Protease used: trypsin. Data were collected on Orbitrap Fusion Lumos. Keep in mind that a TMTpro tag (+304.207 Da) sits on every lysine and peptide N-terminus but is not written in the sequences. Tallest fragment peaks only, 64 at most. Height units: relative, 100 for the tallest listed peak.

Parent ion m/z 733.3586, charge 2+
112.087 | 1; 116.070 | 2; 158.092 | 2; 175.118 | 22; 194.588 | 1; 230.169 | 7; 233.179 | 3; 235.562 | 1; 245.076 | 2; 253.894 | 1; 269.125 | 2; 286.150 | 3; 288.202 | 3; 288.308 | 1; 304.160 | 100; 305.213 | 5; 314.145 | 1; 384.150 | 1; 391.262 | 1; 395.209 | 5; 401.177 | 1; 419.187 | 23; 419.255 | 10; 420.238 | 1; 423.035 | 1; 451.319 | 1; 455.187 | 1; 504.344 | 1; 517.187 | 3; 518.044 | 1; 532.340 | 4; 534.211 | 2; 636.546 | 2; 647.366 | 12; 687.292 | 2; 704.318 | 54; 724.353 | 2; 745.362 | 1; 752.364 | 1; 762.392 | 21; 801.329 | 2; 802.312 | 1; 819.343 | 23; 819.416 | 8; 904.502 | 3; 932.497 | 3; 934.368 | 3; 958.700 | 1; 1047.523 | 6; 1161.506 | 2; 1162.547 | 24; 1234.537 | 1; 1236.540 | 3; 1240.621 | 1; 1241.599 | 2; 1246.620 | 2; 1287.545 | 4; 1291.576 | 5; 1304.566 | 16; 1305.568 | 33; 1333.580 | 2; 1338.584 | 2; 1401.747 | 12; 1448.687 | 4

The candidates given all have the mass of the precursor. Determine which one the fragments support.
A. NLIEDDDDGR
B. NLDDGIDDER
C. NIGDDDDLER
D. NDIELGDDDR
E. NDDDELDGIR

Pick B, NLDDGIDDER. The b and y ion matches total 5 for A, 15 for B, 8 for C, 5 for D and 4 for E.

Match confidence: very strong, 99%
Labelled peaks: 112.09 Imm-R-NH3, 158.09 y1-NH3, 175.12 y1, 245.08 internal-DE, 286.15 y2-H2O, 304.16 y2, 305.21 whole tag, 391.26 a1, 401.18 y3-H2O, 419.19 y3, 419.26 b1, 504.34 a2, 517.19 y4-NH3, 532.34 b2, 534.21 y4, 647.37 b3, 687.29 y6-NH3, 704.32 y6, 724.35 precursor-H2O(2+), 745.36 b4-NH3, 762.39 b4, 801.33 y7-H2O, 802.31 y7-NH3, 819.34 y7, 819.42 b5, 904.50 a6, 932.50 b6, 934.37 y8, 1047.52 b7, 1162.55 b8